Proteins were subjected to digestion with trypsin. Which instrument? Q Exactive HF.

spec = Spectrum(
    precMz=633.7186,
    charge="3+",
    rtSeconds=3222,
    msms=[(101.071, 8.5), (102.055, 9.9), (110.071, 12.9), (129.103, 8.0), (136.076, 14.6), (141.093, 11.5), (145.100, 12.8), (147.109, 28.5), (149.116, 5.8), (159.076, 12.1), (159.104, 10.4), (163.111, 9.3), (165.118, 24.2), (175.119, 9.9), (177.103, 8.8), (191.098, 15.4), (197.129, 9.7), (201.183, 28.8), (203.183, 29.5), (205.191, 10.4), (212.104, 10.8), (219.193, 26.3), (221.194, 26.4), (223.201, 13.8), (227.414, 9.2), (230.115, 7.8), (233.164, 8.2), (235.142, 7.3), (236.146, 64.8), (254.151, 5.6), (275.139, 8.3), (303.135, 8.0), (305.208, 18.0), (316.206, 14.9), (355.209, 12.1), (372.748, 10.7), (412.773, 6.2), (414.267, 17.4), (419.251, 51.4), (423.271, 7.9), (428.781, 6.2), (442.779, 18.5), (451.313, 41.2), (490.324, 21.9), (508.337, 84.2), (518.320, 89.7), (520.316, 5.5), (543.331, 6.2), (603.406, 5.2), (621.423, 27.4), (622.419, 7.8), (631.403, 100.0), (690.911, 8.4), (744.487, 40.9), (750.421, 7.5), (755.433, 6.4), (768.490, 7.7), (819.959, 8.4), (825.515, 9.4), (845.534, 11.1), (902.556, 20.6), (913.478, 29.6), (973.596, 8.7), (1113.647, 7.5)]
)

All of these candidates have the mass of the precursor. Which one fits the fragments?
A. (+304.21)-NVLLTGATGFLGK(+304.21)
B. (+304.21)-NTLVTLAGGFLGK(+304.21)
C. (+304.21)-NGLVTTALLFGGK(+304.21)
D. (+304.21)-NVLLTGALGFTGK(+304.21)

Pick A, (+304.21)-NVLLTGATGFLGK(+304.21). The matched b and y ions number 12 for A, 6 for B, 4 for C and 9 for D.

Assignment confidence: 99%
Explained peaks:
ion	m/z
b3	631.403
b2	518.320
y2	508.337
b1	419.251
y1	451.313
b4	744.487
y3	621.423
a2	490.324
b6	902.556
whole tag	305.208
TG internal	159.076
b5	845.534
y5	825.515
b7	973.596
y4	768.490
b9-H2O	1113.647
a3	603.406